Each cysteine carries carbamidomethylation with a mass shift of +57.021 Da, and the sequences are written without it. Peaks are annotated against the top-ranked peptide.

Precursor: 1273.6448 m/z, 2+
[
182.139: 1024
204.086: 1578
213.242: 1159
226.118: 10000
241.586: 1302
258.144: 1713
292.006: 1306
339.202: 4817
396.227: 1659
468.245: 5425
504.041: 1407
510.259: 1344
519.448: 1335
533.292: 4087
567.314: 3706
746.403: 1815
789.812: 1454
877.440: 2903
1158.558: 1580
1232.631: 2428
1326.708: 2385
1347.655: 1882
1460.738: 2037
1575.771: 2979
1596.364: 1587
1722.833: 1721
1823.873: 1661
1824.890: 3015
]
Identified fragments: y5 = 533.292; y7 = 746.403; y8 = 877.440; y12 = 1232.631; y13 = 1347.655; y14 = 1460.738; y15 = 1575.771; y16 = 1722.833; y17 = 1823.873; y2-H2O = 258.144; int. PQI = 339.202; int. PQIE = 468.245; int. PQIEV = 567.314; y17 isotope = 1824.890
Candidate: GVPQIEVTFDLDANGIMNVSAVEK
Confidence: 90%
Could also be: none
Theoretical neutral mass: 2545.2734 Da
Matched intensity: 58%
Bond coverage: 9 of 23
From protein: Heat shock protein 70-like protein (CTHT_0007430, G0RYP6)
Organism: Chaetomium thermophilum
Order not shown by the fragments: G1-V7, A13-I16, N18-V19, S20-K24

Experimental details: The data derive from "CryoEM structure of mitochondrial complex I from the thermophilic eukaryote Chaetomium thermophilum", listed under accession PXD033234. Sample from Thermochaetoides thermophila. Sample details: material: purified mitochondrial complex I. Digestion enzyme: trypsin. Fragmentation by HCD; spectra measured on Orbitrap Fusion Lumos.